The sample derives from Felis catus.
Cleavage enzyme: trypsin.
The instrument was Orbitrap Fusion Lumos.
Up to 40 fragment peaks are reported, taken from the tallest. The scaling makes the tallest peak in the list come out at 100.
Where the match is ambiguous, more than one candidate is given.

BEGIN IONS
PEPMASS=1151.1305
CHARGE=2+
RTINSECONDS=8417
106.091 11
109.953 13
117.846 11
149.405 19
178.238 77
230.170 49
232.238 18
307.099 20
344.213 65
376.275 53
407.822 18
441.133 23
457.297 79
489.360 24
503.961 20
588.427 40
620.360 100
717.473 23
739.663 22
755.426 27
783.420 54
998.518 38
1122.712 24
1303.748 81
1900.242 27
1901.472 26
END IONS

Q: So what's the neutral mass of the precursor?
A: Mass (neutral) 2300.246 Da, computed as (m/z − 1.00728) × 2.

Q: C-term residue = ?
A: K, lysine.

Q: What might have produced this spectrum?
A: [+229.1629]-NLYYTNPGTMSIEVLK[+229.1629], very high, 99%

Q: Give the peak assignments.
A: whole tag 230.170, b1 344.213, y1 376.275, b2 457.297, y2 489.360, y3 588.427, b3 620.360, y4 717.473, a4 755.426, b4 783.420, b6 998.518, y10 1303.748

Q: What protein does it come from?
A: EGF-like domain-containing protein (LRP2, A0ABI8A380), residues 1837 to 1852.

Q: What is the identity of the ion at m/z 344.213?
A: m/z: 344.213 | Ion: b1 | Description: the first residue (N), charge 1+